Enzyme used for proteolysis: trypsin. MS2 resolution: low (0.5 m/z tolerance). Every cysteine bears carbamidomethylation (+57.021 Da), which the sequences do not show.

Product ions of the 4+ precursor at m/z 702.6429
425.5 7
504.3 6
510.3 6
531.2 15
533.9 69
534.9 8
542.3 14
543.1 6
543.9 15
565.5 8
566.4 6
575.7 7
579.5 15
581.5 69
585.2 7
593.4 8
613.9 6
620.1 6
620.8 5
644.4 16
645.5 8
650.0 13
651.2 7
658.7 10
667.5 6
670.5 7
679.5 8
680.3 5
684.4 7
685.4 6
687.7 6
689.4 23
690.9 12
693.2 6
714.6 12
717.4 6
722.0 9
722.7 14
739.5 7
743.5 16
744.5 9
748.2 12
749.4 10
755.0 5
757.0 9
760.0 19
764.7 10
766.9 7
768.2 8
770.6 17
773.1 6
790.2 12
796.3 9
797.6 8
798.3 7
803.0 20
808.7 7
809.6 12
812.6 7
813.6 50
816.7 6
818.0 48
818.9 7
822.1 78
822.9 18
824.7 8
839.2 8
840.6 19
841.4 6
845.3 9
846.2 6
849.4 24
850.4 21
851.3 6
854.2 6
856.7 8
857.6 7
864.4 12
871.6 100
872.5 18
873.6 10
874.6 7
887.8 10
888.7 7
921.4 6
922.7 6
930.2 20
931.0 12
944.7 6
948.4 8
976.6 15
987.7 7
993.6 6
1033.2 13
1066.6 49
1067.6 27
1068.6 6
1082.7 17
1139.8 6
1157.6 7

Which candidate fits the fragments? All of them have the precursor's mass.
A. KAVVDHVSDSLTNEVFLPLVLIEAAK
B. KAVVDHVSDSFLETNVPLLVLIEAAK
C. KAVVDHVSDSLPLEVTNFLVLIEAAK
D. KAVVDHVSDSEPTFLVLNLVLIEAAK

B, sequence KAVVDHVSDSFLETNVPLLVLIEAAK.

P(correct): 99%
Peak annotations: 531.2 (y5) | 533.9 (y10++) | 581.5 (b16+++) | 644.4 (y6) | 645.5 (y6 13C) | 650.0 (b12++) | 690.9 (y13++) | 714.6 (b13++) | 743.5 (y7) | 744.5 (y7 13C) | 822.1 (b15++) | 871.6 (b16++) | 976.6 (b18++) | 1033.2 (b19++) | 1066.6 (y10) | 1067.6 (y10 13C) | 1082.7 (b20++)